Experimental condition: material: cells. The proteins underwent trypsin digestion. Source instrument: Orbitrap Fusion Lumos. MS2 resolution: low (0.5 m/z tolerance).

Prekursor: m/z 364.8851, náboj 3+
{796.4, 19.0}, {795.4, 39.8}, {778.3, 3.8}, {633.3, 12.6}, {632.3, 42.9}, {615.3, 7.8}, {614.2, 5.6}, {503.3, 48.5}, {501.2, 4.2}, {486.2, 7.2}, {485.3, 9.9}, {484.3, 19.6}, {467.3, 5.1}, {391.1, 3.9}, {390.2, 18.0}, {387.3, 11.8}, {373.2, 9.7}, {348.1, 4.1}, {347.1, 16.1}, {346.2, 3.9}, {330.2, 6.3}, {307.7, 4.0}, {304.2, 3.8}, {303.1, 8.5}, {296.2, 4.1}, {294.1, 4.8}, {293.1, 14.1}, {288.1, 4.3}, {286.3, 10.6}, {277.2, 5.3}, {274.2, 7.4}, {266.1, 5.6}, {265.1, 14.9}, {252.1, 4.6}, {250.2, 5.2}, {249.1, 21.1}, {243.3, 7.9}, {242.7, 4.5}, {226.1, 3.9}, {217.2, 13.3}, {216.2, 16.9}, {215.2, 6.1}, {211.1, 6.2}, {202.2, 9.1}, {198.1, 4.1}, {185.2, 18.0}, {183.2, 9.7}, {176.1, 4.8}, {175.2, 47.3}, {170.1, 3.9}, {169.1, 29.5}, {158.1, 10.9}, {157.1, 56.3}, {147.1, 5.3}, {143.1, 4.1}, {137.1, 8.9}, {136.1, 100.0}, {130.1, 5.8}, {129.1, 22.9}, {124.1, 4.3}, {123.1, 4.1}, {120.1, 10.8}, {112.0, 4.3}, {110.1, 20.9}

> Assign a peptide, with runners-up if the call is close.
IALYELSKR, 0.99

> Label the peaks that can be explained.
136.1,immonium Y
157.1,a2 or y1-H2O
175.2,y1
185.2,b2
252.1,y4++
303.1,y2
373.2,y3-NH3
390.2,y3
391.1,y3 M+1
503.3,y4
615.3,y5-NH3
632.3,y5
633.3,y5 M+1
795.4,y6
796.4,y6 M+1

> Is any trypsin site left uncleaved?
Total missed: 1 (after K8).

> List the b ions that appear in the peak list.
b2.

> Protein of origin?
Transcription antitermination protein NusB (nusB, P0A782), residues 87 to 95.

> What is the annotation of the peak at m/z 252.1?
m/z 252.1 corresponds to y4++, i.e. the last 4 residues (LSKR), charge 2+.